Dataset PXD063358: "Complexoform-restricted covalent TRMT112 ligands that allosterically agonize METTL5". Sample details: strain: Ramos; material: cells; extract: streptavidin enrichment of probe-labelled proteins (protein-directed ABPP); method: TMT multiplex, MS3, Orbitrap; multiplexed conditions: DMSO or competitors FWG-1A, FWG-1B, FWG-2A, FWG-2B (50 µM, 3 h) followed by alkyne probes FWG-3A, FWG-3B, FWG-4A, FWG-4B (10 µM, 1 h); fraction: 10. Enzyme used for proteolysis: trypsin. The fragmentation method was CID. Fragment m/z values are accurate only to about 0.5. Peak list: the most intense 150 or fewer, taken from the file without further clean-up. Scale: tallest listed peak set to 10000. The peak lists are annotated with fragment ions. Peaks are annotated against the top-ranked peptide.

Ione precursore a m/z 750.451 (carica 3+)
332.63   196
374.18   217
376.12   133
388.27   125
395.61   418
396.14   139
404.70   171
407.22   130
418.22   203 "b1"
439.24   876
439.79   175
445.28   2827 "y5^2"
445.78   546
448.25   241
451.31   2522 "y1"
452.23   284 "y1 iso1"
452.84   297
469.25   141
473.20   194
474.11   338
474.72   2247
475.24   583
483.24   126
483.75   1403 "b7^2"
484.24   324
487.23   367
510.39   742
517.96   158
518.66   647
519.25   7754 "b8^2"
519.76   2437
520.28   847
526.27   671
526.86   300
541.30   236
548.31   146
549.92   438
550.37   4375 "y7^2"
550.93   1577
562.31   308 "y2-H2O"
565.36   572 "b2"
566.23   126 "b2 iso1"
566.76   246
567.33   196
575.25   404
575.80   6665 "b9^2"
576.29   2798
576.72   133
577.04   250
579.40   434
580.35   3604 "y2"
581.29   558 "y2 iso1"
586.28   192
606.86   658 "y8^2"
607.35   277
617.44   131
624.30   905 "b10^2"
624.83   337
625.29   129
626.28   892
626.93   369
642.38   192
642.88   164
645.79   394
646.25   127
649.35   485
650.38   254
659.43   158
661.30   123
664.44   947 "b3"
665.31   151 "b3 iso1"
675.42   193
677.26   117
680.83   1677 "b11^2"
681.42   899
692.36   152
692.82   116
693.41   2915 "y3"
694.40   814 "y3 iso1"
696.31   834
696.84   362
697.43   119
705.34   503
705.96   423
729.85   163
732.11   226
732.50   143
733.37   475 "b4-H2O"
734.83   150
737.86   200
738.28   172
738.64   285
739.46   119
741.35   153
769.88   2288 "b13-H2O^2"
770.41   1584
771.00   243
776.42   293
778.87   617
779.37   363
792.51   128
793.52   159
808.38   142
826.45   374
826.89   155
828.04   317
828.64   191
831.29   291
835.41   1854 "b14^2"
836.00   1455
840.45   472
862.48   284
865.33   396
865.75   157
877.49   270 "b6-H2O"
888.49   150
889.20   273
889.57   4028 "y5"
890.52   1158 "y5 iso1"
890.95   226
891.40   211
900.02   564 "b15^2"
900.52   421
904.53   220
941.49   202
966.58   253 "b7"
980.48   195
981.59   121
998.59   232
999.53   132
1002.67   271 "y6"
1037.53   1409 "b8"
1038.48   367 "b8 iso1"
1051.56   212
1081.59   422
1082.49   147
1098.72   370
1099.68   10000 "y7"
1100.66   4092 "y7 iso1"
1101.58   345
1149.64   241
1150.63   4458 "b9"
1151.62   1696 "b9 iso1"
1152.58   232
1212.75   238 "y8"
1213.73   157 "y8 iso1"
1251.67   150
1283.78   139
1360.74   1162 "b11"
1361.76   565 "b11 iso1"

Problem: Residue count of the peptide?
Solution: 16 residues long.

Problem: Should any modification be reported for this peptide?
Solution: Yes, record a TMTpro tag on the N-terminus, oxidation on M2 and a TMTpro tag on K16.

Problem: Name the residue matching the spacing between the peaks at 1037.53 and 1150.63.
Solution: The gap amounts to 113.10; the matching residue is leucine or isoleucine (L/I) at residue mass 113.08.

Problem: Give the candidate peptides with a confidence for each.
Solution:
* (+304.21)-LM(+15.99)VSGSAALPLPVLEK(+304.21) | 99%

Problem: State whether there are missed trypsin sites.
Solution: No.